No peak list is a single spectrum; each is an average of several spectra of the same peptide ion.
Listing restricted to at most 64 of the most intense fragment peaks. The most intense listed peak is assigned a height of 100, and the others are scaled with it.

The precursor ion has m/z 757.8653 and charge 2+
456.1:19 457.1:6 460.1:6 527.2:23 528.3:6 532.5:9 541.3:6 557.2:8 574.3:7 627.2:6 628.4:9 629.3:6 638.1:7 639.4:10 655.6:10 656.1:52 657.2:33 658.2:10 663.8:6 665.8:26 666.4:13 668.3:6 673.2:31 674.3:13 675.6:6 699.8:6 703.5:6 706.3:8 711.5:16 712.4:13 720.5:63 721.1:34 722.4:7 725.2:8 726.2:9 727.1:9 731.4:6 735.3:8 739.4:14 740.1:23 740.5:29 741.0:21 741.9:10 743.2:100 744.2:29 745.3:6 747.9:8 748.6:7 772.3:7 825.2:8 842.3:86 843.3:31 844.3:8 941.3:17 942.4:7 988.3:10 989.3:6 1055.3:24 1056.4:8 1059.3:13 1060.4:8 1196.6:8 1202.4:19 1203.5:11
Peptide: IAQFNVVSEAHNEG, 99%
Molecular formula: C65H99N19O23
Monoisotopic mass: 1513.7161 Da
Source protein: ATP synthase subunit alpha (atpA, P0ABB0)
Species: Escherichia coli
Stretches of unproven order: I1-A2, N12-E13
Annotation:
456.1 19 y(4)
457.1 6 y(4) isotope
460.1 6 b(4)
527.2 23 y(5)
528.3 6 unassigned
532.5 9 unassigned
541.3 6 unassigned
557.2 8 b(5)-NH3
574.3 7 b(5)
627.2 6 unassigned
628.4 9 unassigned
629.3 6 unassigned
638.1 7 y(6)-H2O
639.4 10 unassigned
655.6 10 unassigned
656.1 52 y(6)
657.2 33 unassigned
658.2 10 unassigned
663.8 6 unassigned
665.8 26 y(12)^2
666.4 13 unassigned
668.3 6 unassigned
673.2 31 b(6)
674.3 13 b(6) isotope
675.6 6 unassigned
699.8 6 unassigned
703.5 6 unassigned
706.3 8 unassigned
711.5 16 unassigned
712.4 13 unassigned
720.5 63 b(13)^2
721.1 34 unassigned
722.4 7 unassigned
725.2 8 y(7)-H2O
726.2 9 unassigned
727.1 9 unassigned
731.4 6 unassigned
735.3 8 unassigned
739.4 14 unassigned
740.1 23 unassigned
740.5 29 unassigned
741.0 21 unassigned
741.9 10 unassigned
743.2 100 y(7)
744.2 29 y(7) isotope
745.3 6 unassigned
747.9 8 unassigned
748.6 7 unassigned
772.3 7 b(7)
825.2 8 y(8)-NH3
842.3 86 y(8)
843.3 31 y(8) isotope
844.3 8 unassigned
941.3 17 y(9)
942.4 7 y(9) isotope
988.3 10 b(9)
989.3 6 b(9) isotope
1055.3 24 y(10)
1056.4 8 y(10) isotope
1059.3 13 b(10)
1060.4 8 b(10) isotope
1196.6 8 b(11)
1202.4 19 y(11)
1203.5 11 y(11) isotope

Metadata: The sample was prepared from Escherichia coli. The data were collected using CID fragmentation. Low-resolution MS/MS; allow 0.5 m/z on fragment masses.